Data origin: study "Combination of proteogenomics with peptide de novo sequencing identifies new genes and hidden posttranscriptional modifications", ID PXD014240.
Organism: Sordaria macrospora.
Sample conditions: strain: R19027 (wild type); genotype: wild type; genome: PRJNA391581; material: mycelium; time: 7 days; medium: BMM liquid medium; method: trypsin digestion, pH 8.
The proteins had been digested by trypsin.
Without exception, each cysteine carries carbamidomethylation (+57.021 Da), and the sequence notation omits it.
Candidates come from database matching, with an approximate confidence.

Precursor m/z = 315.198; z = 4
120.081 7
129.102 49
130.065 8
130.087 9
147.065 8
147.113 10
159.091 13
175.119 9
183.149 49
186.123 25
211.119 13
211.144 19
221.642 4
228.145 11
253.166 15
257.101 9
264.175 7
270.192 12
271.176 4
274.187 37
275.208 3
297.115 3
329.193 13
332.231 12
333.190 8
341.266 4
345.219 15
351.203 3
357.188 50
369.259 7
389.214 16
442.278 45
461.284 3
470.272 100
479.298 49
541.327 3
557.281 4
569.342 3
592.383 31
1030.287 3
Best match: ARELVPLFGKK [confident, 99%]
PTMs: none; Molecular formula: C59H100N16O14; Theoretical neutral mass: 1256.7605 Da; Explained intensity: 76%; Bond coverage: 9 of 10; Stretches of unproven order: A1-R2
Peak assignments:
F immonium: 120.081
y1-18: 129.102
y1-17: 130.087
y1: 147.113
internal-PL-28: 183.149
internal-GK: 186.123
b2-17: 211.119
internal-PL: 211.144
b2: 228.145
y2: 275.208
a3: 329.193
y3: 332.231
internal-FGK: 333.190
y6(2+): 345.219
b3: 357.188
a4: 442.278
y4-18: 461.284
b4: 470.272
y4: 479.298
b5: 569.342
y5: 592.383